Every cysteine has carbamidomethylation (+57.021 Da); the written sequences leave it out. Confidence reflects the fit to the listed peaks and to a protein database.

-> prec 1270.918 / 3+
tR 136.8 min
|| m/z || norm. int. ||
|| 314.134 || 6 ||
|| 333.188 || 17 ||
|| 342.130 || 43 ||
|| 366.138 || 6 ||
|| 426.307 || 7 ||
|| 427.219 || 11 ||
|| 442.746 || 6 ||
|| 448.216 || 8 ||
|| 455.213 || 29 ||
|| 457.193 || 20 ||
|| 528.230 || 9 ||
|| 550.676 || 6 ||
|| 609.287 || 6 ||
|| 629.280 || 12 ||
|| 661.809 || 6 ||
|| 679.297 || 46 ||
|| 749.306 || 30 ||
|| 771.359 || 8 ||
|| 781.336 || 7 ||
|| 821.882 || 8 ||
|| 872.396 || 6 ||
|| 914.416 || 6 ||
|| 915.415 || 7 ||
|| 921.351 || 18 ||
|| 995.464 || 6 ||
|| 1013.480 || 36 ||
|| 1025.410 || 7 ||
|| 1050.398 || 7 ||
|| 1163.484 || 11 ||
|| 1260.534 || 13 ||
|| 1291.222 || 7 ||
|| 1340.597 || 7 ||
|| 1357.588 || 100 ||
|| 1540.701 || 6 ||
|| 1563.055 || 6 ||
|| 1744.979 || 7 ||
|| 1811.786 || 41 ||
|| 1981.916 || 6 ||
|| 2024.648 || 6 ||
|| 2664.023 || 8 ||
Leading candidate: LGLGIDDDDVPTEEATSTAVPDEIPPLEGDGEDDASR
Probability correct: 0.90
Other candidates: none
Formula: C158H248N40O69
Monoisotopic mass: 3809.7127 Da
Intensity explained: 80%
Backbone bonds with an ion: 12 of 36
Measured neutral mass: 3809.732 Da
Order not shown by the fragments: L1-D9, P11-A15, T16-V20, P21-I24, G29-D30, G31-D33, A35-R37
Identified fragments:
y3 333.188
internal PDE 342.130
internal VPTE 427.219
y4 448.216
internal PDEI 455.213
internal PTEE 457.193
internal PTEEA 528.230
internal PPLEGD 609.287
internal PTEEAT 629.280
y13(2+) 679.297
y7 749.306
b9 914.416
b9 isotope 915.415
y9 921.351
b10-H2O 995.464
b10 1013.480
y10 1050.398
y11 1163.484
y12 1260.534
y13 1357.588
b15 1540.701
y17 1811.786

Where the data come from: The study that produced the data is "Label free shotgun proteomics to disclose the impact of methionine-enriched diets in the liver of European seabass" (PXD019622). The biological material was derived from Dicentrarchus labrax. Experimental condition: material: liver; time: 85 days of feeding. Protein digestion was performed with trypsin. Instrument: Q Exactive.